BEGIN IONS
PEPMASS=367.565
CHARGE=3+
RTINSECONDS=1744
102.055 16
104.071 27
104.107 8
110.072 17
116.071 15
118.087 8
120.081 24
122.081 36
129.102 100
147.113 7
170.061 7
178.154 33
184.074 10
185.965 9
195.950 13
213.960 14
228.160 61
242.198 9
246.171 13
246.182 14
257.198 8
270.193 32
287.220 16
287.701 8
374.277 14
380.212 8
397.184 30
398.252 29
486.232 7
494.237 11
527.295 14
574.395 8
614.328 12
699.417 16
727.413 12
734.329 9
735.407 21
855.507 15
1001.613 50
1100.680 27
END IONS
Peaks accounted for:
| m/z | ion |
|---|---|
| 118.087 | y1 +V |
| 246.182 | y2 +K |
| 374.277 | y3 +K |
| 574.395 | y5 +SL |
| 287.701 | y5^2+ |
| 270.193 | b2 +RL |
| 398.252 | b3 +Q |
| 527.295 | b4 +E |
| 614.328 | b5 +S |
| 727.413 | b6 +L |
| 855.507 | b7 +K |
| 242.198 | a2 |
| 699.417 | a6 |
| 1100.680 | precursor |
| 102.055 | Imm-E |
Candidates, best first:
#1 RLQESLKKV (confidence 0.99)
Elemental formula: C48H89N15O14
Bond coverage: 7 of 8
From protein: Pyridoxal-dependent decarboxylase domain-containing protein 1 (PDXDC1, Q6P996)
Position in protein: 366-374
Residues whose order the peaks leave open: R1-L2

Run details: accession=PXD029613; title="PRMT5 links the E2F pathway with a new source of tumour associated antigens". The material is from Homo sapiens. Immunopeptidomics of HLA class I peptides from HCT116 colon cancer cells treated with the PRMT5 inhibitor T1-44 or DMSO vehicle. The aim is to find retained-intron-derived peptides presented on MHC class I after PRMT5 inhibition. HLA class I complexes immunoprecipitated with W6/32 antibody, eluted with acetic acid, peptides separated on ProSwift RP-1S into two pooled fractions (even/odd), label-free, Orbitrap Fusion Lumos. Take into account that no protease digestion was applied to these peptides. Instrument | Orbitrap Fusion Lumos.